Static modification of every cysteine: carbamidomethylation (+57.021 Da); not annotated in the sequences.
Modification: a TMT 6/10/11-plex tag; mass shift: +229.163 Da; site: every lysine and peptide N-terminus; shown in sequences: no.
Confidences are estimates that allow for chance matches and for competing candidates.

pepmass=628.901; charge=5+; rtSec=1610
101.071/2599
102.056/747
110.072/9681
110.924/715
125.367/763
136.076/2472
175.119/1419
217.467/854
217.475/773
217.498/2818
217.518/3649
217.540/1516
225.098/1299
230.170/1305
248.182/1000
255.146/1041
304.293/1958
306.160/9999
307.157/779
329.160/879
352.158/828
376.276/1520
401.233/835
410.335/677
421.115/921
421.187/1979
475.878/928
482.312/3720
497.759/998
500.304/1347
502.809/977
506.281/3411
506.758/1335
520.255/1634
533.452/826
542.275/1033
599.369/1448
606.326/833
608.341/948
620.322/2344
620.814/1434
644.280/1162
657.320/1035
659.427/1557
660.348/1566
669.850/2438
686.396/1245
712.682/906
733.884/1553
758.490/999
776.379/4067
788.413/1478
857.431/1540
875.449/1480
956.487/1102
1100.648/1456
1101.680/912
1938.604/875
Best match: FEPGQSHAGVVQYSHNQMQEHVDMR
Est. probability: 99%
Next best: none
Modified residues: only the fixed ones
Chemical formula: C131[13C]4H203N40[15N]O42S2
Matched intensity: 55%
Measured neutral mass: 3139.469 Da
Residues whose order the peaks leave open: F1-E2, P3-G4, G9-V10, Y13-H15, N16-E20
Explained peaks: 101.071 is immonium Q, 102.056 is immonium E, 110.072 is immonium H, 136.076 is immonium Y, 175.119 is y(1), 225.098 is internal-SH, 230.170 is tag ion, 306.160 is y(2), 329.160 is y(5)²⁺, 421.187 is y(3), 497.759 is b(7)-H2O²⁺, 506.281 is b(2), 506.758 is b(7)²⁺, 520.255 is y(4), 542.275 is b(8)²⁺, 620.322 is b(10)²⁺, 644.280 is y(10)²⁺, 657.320 is y(5), 660.348 is b(4), 669.850 is b(11)²⁺, 733.884 is b(12)²⁺, 788.413 is b(5), 857.431 is b(6)-H2O, 875.449 is b(6)

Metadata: Sampled organism(s): Rattus norvegicus. Recorded for this sample: material: adenohypophysis; multiplexed conditions: negative control and GnRH (gonadorelin) treated. The digest was prepared with trypsin. Spectra were acquired by HCD fragmentation; the instrument was Q Exactive HF.